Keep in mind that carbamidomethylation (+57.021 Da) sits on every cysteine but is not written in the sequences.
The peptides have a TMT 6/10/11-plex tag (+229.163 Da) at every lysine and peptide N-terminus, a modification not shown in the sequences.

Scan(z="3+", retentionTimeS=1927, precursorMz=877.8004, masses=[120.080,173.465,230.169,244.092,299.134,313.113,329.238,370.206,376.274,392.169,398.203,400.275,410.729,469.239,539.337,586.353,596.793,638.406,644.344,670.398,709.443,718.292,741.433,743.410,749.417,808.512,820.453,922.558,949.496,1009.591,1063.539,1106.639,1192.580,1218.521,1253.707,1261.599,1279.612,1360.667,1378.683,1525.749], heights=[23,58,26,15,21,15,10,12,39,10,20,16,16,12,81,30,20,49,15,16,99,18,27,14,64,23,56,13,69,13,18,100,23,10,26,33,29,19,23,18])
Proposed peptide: VAWYAENESVFPSNVAVYK, confident
Modifications: only the fixed ones
Theoretical neutral mass: 2630.3786 Da
Mass error: +0.3 ppm
Matched intensity: 81%
Bond coverage: 18 of 18
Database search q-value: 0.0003
Source protein: Exo-beta-1,3-glucanase-like protein (CTHT_0043120, G0SAQ5)
Location: 680-698
Organism: Chaetomium thermophilum
Residues whose order the peaks leave open: none
Peak identities: 376.27 = y1; 539.34 = y2; 638.41 = y3; 709.44 = y4; 808.51 = y5; 922.56 = y6; 1009.59 = y7; 1106.64 = y8; 1253.71 = y9; 329.24 = b1; 400.28 = b2; 586.35 = b3; 749.42 = b4; 820.45 = b5; 949.50 = b6; 1063.54 = b7; 1192.58 = b8; 1279.61 = b9; 1378.68 = b10; 1525.75 = b11; 1261.60 = b9-H2O; 1360.67 = b10-H2O; 244.09 = int EN; 299.13 = int PSN; 398.20 = int PSNV; 469.24 = int PSNVA; 120.08 = immonium F; 230.17 = intact tag

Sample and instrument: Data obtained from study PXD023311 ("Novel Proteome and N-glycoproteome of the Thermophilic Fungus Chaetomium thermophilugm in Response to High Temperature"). Species: Thermochaetoides thermophila. The sample: strain: CGMCC 3.17990; material: mycelium; medium: CCM medium; time: 3 days growth; temperature: 30, 50 and 55 °C mixed in one TMT set; fraction: 11. The enzyme used for digestion was trypsin. Fragmentation: HCD; instrument: Q Exactive Plus.